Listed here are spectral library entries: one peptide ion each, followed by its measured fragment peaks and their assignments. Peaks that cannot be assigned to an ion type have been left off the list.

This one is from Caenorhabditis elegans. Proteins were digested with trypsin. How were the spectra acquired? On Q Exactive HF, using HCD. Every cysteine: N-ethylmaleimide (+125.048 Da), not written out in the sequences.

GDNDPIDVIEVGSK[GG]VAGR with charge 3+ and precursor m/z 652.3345
[788.44]=100 y7
[1016.55]=66 y9
[887.51]=50 y8
[326.17]=48 internal DPI
[1129.63]=41 y10
[425.24]=39 internal PIDV
[230.08]=31 internal DN
[183.15]=27 internal PI-28
[402.13]=25 b4
[303.18]=25 y3
[402.25]=24 y4
[777.44]=23 y14(2+)
[1343.73]=20 y12
[173.06]=20 b2
[731.42]=19 y6
[232.14]=18 y2
[385.10]=17 b4-17
[667.37]=16 internal PIDVIE
[211.14]=15 internal PI
[444.26]=13 y8(2+)
[287.10]=13 b3
[538.32]=13 internal PIDVI
[243.13]=12 internal IE
[328.19]=11 internal IDV
[644.39]=10 y5
[145.06]=10 a2
[457.23]=10 internal DVIE
[394.72]=10 y7(2+)
[565.32]=9 y10(2+)
[1228.70]=9 y11
[384.12]=9 b4-18
[215.10]=8 internal DV
[672.37]=8 y12(2+)
[201.12]=8 internal ID-28
[441.20]=8 internal DPID
[202.08]=8 internal DN-28
[215.14]=7 internal IE-28
[175.12]=7 y1
[187.11]=7 internal DV-28
[499.77]=6 y9-18(2+)
[269.09]=6 b3-18
[185.16]=6 internal VI-28
[229.12]=6 internal ID
[826.36]=6 b8
[508.78]=5 y9(2+)
[342.20]=5 internal VIE
[213.16]=5 internal VI
Certainty: very high